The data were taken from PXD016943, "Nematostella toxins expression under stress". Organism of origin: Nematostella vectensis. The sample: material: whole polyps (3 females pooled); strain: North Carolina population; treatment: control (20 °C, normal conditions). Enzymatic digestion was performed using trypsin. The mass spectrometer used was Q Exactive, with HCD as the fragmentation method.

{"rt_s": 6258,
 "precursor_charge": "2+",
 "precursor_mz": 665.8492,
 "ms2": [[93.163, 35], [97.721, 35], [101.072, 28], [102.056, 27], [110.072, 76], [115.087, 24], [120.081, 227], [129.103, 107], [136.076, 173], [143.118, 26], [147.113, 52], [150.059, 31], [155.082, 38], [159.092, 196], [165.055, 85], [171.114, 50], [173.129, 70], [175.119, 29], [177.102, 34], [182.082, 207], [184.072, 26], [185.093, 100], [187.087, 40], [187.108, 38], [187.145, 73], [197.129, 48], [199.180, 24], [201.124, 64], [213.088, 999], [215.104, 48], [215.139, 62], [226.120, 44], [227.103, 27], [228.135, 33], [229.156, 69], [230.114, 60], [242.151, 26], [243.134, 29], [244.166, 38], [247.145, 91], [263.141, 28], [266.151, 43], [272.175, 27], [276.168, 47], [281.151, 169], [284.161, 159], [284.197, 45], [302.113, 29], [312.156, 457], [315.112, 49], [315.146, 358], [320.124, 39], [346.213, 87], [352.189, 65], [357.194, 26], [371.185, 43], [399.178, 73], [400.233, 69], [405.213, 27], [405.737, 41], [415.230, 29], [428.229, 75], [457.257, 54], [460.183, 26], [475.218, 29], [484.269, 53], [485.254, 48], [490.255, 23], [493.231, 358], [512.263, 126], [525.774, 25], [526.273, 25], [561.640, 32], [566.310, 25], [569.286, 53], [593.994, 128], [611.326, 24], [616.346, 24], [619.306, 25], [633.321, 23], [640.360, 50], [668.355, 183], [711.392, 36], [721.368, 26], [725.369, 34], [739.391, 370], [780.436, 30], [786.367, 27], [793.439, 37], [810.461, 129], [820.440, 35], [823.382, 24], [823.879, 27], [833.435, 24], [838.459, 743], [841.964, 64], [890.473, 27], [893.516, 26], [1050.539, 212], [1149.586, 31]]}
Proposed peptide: GFGHIGVAVPDVY
Confidence: high, 99%
PTMs: none
Chemical formula: C63H91N15O17
Calculated monoisotopic mass: 1329.6717 Da
Explained intensity: 45%
Backbone bonds with an ion: 8 of 12
From protein: lactoylglutathione lyase (NEMVEDRAFT_v1g236995, A7S7N5)
Protein positions: 116-128
Organism: Nematostella vectensis
Observed mass: 1329.684 Da
Labelled peaks: y1 = 182.082, y2 = 281.151, y4 = 493.231, b4 = 399.178, b5 = 512.263, b6 = 569.286, b7 = 668.355, b8 = 739.391, b9 = 838.459, b11 = 1050.539, b11^2 = 525.774, y2-H2O = 263.141, y4-H2O = 475.218, b2-H2O = 187.087, a2 = 177.102, a4 = 371.185, a5 = 484.269, a7 = 640.360, a8 = 711.392, a9 = 810.461, internal GVA = 228.135, internal VPD = 312.156, imm. H = 110.072, imm. F = 120.081, imm. Y = 136.076, b11^2 13C = 526.273